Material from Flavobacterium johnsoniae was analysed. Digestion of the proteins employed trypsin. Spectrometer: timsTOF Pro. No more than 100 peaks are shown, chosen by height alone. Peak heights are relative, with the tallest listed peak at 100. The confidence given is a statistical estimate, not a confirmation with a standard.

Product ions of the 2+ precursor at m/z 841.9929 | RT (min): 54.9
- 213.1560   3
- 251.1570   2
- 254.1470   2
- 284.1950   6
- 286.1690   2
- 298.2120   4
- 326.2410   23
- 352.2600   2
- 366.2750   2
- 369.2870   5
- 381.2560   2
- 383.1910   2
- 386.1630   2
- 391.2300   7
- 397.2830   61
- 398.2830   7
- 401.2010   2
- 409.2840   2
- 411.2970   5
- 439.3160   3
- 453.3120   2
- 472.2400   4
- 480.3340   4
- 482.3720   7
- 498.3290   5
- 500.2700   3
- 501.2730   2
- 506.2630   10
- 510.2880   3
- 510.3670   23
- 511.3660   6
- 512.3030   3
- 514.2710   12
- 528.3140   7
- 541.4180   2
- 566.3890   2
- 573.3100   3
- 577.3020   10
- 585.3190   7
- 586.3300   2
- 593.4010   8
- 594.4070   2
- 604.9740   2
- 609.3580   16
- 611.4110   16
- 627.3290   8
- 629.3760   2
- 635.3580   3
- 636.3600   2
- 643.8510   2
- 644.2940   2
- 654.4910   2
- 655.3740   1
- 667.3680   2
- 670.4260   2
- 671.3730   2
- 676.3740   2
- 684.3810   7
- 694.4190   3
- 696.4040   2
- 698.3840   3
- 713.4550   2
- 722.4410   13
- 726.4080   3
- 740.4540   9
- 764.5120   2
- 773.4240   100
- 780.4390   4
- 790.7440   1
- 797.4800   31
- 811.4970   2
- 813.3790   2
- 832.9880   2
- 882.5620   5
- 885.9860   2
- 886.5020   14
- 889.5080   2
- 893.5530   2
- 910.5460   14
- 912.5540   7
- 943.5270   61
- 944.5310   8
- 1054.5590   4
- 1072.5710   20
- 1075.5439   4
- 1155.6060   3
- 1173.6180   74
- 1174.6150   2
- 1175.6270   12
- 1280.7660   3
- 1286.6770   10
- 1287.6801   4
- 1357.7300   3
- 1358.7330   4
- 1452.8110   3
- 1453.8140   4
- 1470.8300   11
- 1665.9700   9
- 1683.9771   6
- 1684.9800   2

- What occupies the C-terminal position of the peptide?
  Residue: lysine (K).

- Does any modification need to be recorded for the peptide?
  No.

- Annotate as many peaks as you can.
    213.1560 b_2
  298.2120 int IIA
  326.2410 b_3
  369.2870 a_4
  383.1910 int PVAD
  391.2300 y_3
  397.2830 b_4
  398.2830 b_4 isotope
  401.2010 int ITEG
  411.2970 int IIAI
  482.3720 a_5
  506.2630 y_4
  510.3670 b_5
  511.3660 b_5 isotope
  577.3020 y_5
  593.4010 b_6-H2O
  594.4070 b_6-H2O isotope
  611.4110 b_6
  643.8510 y_12++
  676.3740 y_6
  722.4410 b_7-H2O
  740.4540 b_7
  773.4240 y_7
  797.4800 b_8
  832.9880 prec-H2O++
  882.5620 a_9
  886.5020 y_8
  910.5460 b_9
  943.5270 y_9
  944.5310 y_9 isotope
  1054.5590 y_10-H2O
  1072.5710 y_10
  1155.6060 y_11-H2O
  1173.6180 y_11
  1174.6150 y_11 isotope
  1286.6770 y_12
  1287.6801 y_12 isotope
  1357.7300 y_13
  1358.7330 y_13 isotope
  1452.8110 y_14-H2O
  1453.8140 y_14-NH3
  1470.8300 y_14

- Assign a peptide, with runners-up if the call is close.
  VIIAITEGIPVADMIK - confident, 99%

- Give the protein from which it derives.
  Succinate--CoA ligase [ADP-forming] subunit alpha (sucD, A0A1J7CGN8), residues 92 to 107.

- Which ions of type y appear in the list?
  y3, y4, y5, y6, y7, y8, y9, y10, y11, y12, y13 and y14.